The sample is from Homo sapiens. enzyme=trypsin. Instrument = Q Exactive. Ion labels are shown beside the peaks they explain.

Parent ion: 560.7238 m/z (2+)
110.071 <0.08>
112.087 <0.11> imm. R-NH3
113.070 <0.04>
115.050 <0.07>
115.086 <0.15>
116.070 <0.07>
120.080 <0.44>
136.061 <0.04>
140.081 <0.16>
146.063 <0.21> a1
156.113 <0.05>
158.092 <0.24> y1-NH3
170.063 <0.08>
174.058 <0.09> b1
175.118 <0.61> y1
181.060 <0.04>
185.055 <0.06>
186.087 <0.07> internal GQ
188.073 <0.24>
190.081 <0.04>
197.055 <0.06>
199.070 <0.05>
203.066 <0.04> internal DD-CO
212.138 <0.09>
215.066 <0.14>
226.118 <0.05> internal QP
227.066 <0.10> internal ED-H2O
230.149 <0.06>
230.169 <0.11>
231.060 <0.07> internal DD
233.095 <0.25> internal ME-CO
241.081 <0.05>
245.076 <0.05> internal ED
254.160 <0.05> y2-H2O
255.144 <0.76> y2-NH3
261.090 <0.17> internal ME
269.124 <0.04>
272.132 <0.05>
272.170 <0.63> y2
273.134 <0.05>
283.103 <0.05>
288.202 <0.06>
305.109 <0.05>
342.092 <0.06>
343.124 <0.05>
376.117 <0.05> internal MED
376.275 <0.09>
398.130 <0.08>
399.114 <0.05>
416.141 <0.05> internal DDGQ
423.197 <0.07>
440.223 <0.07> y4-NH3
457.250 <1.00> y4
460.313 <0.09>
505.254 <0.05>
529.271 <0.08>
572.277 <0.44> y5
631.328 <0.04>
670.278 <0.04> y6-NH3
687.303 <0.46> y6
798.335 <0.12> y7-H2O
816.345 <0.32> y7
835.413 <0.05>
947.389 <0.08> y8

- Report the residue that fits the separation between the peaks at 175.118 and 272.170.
  The gap amounts to 97.052; the matching residue is proline (P) at residue mass 97.053.

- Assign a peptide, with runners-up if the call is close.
  [Acetyl]-MMEDDGQPR - firm

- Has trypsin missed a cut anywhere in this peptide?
  No, none.

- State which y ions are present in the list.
  y1, y2, y4, y5, y6, y7 and y8.

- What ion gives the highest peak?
  That's y4 at m/z 457.250, in other words the last 4 residues (GQPR), charge 1+.

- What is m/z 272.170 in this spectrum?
  What appears at m/z 272.170 is y2, namely the last 2 residues (PR), charge 1+.